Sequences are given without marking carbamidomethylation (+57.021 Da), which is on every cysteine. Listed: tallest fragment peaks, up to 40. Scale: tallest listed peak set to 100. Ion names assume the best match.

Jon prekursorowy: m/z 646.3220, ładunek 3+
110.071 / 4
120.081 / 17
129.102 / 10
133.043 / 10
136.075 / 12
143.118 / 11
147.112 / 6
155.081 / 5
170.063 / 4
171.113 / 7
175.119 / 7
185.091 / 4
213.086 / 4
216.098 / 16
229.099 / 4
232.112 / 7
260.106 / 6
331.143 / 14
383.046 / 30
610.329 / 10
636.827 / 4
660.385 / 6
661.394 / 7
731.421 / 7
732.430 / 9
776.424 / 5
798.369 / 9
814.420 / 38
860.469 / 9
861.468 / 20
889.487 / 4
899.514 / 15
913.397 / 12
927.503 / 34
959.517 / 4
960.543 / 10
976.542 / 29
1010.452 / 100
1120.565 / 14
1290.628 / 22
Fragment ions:
y1: 175.119
y8: 798.369
y9: 913.397
y10: 1010.452
b5: 610.329
b7: 814.420
b8: 927.503
a8: 899.514
internal-GI-CO: 143.118
internal-GI: 171.113
internal-PD-CO: 185.091
internal-PD: 213.086
immonium F: 120.081
Hits: {"REPLNFGIPDGSTGFSSR": "90%"}
Modifications: none; Theoretical neutral mass: 1935.9439 Da; Error: +0.1 ppm; Matched intensity: 49%; Backbone bonds with an ion: 6 of 17; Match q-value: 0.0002

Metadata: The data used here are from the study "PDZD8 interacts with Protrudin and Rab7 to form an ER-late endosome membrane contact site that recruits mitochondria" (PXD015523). Sample origin: Homo sapiens. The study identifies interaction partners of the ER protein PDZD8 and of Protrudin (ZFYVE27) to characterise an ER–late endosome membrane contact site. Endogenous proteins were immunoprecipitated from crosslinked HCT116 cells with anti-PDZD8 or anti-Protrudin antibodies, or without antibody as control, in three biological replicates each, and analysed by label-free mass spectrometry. Experimental condition: strain: HCT116; material: cells; treatment: DSP crosslinking; extract: immunoprecipitation, on-bead tryptic digest. Digestion enzyme: trypsin. Note that the instrument was Q Exactive Plus. Peaks come from MaxQuant's processed lists, in which most multiply charged fragments are given as 1+.